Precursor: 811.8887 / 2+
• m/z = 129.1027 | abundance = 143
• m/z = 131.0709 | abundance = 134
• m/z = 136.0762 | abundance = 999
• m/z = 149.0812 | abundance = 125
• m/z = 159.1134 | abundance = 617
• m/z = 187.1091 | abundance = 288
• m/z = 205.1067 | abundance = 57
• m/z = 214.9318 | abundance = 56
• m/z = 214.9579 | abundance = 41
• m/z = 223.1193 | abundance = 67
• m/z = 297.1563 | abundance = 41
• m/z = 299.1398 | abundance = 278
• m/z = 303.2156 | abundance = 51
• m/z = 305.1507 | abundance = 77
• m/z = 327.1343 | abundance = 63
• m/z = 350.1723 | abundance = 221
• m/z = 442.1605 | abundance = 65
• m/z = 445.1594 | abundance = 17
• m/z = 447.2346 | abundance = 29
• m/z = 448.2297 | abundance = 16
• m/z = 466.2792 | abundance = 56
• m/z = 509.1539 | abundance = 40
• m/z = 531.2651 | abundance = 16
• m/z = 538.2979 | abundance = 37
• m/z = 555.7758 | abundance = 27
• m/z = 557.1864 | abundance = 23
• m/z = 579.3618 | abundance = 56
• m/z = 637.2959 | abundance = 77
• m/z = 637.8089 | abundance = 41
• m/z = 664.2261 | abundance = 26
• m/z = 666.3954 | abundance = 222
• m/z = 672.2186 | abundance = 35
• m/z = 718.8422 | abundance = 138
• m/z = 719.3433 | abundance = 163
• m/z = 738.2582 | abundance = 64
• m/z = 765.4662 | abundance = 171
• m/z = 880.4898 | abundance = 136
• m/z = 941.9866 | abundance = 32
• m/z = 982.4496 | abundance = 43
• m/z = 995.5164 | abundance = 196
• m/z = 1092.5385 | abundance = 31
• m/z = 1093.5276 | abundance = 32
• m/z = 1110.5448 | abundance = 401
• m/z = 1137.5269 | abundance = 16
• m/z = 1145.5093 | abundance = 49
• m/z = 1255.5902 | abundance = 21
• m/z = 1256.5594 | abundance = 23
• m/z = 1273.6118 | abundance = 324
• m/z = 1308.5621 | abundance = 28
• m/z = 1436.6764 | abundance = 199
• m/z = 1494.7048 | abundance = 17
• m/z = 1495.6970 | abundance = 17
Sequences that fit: {"SVYYDDDVSLYRK": "99%"}
Molecular formula: C73H107N17O25
Precursor error: +0.3 ppm
Intensity explained: 81%
Backbone bonds with an ion: 10 of 12
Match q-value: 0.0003
Protein match: High molecular weight rhoptry protein 2 (RhopH2, C0H571)
Protein's organism: Plasmodium falciparum
Neutral mass: 1621.763 Da
Interpreted peaks:
mz,ion
136.0762,imm(Y)
159.1134,a2+
1110.5448,y9+
1273.6118,y10+
187.1091,b2+
299.1398,internal YY-CO
666.3954,y5+
350.1723,b3+
1436.6764,y11+
995.5164,y8+
765.4662,y6+
719.3433,y11++ isotope
129.1027,y1-H2O+
718.8422,y11++
880.4898,y7+
442.1605,internal YYD
327.1343,internal YY
579.3618,y4+
466.2792,y3+
303.2156,y2+
509.1539,internal YDDD
1093.5276,y9-NH3+
1092.5385,y9-H2O+
555.7758,y9++
557.1864,internal YYDD
1255.5902,y10-H2O+
445.1594,internal DDDV

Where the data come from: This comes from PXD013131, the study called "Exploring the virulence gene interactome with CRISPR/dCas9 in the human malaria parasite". Biological source: Plasmodium falciparum 3D7. Recorded for this sample: strain: 3D7. Protease for the digest: trypsin. MS instrument: Q Exactive HF-X | fragmentation: HCD.